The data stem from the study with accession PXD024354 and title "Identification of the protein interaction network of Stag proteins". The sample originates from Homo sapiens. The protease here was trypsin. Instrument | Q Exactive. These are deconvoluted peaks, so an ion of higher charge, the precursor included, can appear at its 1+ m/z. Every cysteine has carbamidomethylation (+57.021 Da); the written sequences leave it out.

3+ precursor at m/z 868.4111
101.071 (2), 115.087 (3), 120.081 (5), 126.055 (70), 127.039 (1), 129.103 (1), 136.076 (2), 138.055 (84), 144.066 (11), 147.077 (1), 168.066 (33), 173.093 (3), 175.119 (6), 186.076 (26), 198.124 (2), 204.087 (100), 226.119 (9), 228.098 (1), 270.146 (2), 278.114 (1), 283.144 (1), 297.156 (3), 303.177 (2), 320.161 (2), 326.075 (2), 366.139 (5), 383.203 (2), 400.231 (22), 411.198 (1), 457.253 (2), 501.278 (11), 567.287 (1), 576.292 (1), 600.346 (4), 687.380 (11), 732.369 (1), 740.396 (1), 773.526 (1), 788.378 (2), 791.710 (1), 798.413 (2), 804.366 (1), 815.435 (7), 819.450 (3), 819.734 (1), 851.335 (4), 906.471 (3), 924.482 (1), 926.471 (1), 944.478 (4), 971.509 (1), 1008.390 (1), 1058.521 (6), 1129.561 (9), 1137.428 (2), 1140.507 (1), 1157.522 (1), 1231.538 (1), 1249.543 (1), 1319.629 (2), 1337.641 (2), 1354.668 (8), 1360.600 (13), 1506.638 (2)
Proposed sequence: SGT(+79.97)PPRQGSITSPQANEQSVTPQR
Confidence: low
Also possible: S(+79.97)GTPPRQGSITSPQANEQSVTPQR (very low)
Positional isomers that this scan does not fully resolve.
Taxon: Homo sapiens | Observed mass: 2602.211 Da
Labelled peaks (first sequence):
| m/z | ion |
|---|---|
| 400.231 | y3 |
| 687.380 | y6 |
| 501.278 | y4 |
| 1129.561 | y10 |
| 1354.668 | y12 |
| 815.435 | y7 |
| 175.119 | y1 |
| 1058.521 | y9 |
| 944.478 | y8 |
| 600.346 | y5 |
| 1337.641 | y12-NH3 |
| 383.203 | y3-NH3 |
| 101.071 | immonium Q |
| 326.075 | b3 |
| 303.177 | y2 |
| 798.413 | y7-NH3 |
| 576.292 | b12-H3PO4 2+ |
| 1231.538 | b12-H2O |
| 926.471 | y8-H2O |
| 228.098 | b3-H3PO4 |